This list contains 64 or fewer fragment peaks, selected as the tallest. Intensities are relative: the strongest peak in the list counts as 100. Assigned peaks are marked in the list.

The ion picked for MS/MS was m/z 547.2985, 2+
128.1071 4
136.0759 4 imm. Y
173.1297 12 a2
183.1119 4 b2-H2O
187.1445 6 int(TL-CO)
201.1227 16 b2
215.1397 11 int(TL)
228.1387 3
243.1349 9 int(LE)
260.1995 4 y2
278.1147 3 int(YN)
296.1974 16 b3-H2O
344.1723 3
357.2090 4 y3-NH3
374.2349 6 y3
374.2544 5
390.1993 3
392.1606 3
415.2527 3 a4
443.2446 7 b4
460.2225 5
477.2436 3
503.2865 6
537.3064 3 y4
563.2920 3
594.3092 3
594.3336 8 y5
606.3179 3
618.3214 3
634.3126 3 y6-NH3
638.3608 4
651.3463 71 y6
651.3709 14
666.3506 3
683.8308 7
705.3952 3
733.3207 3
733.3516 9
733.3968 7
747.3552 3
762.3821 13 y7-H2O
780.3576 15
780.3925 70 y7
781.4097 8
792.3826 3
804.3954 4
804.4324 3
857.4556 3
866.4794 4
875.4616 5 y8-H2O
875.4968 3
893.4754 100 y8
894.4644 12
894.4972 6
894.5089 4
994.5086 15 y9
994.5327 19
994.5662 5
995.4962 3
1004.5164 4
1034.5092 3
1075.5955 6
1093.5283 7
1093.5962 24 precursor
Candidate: VTLEGGYNLK (99%)
Modified residues: none; Formula: C49H80N12O16; Calculated mass: 1092.5815 Da; Source protein: Voltage-dependent anion-selective channel (A0A0K0EJG1)

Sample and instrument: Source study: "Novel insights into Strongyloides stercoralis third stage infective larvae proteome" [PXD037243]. Sampled organism(s): Strongyloides stercoralis. The study characterises the proteome of Strongyloides stercoralis infective third-stage larvae (iL3) cultured from the stool of an infected person. Identified proteins were annotated by GO and InterPro terms and screened for low homology and predicted B-cell epitopes to propose serodiagnostic candidates. There is no comparison between conditions. Sample details: material: infective third-stage larvae (iL3); time: 3 days agar plate culture; extract: RapiGest SF in TEAB lysate, tryptic digest. The sample was digested using trypsin. Acquisition instrument: TripleTOF 5600.